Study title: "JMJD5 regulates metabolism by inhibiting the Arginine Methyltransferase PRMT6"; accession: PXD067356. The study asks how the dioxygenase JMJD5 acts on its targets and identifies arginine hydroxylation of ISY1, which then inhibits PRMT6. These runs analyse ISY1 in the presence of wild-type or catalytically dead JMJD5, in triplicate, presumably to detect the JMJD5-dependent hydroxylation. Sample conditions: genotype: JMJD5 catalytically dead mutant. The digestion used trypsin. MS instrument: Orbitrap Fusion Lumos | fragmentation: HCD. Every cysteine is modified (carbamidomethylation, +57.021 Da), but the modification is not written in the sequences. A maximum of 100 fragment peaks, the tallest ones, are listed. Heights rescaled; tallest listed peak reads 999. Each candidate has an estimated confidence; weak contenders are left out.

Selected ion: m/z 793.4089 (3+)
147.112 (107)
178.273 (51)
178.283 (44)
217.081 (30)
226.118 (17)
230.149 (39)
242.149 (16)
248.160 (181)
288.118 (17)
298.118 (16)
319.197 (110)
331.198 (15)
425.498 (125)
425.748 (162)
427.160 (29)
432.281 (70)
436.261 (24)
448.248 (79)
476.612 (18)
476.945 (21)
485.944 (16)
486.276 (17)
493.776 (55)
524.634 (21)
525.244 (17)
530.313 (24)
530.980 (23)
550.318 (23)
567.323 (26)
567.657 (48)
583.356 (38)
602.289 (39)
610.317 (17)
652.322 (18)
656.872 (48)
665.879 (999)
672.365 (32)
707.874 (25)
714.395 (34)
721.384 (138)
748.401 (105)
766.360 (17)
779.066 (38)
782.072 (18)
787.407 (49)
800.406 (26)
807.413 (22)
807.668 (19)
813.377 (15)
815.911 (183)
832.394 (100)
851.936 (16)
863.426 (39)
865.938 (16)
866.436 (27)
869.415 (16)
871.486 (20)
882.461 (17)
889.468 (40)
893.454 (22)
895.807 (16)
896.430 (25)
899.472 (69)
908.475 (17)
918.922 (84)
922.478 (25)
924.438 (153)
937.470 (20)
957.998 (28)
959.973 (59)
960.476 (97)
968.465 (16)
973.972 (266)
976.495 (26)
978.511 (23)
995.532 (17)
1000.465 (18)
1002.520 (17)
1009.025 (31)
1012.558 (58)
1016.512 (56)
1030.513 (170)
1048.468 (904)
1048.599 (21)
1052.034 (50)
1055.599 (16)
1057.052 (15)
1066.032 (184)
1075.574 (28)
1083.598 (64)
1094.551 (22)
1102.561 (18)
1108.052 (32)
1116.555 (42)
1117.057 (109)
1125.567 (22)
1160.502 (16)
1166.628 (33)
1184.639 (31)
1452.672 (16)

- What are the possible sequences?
  TDAASRPYADVRVIDCGVLATK
Est. probability: 0.99
Also possible: none

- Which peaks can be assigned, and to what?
  y1 at 147.112; b2 at 217.081; y2-18 at 230.149; y2 at 248.160; b3 at 288.118; y3 at 319.197; y4 at 432.281; b6 at 602.289; b12^2+ at 652.322; y12-18^2+ at 656.872; y12^2+ at 665.879; y20^3+ at 721.384; y7 at 748.401; precursor-18^3+ at 787.407; b15^2+ at 815.911; y8 at 863.426; b17^2+ at 924.438; b18^2+ at 973.972; b19^2+ at 1030.513; b10 at 1048.468; b20^2+ at 1066.032; y10 at 1075.574; b21-17^2+ at 1108.052; b21^2+ at 1116.555; b21^2+ isotope at 1117.057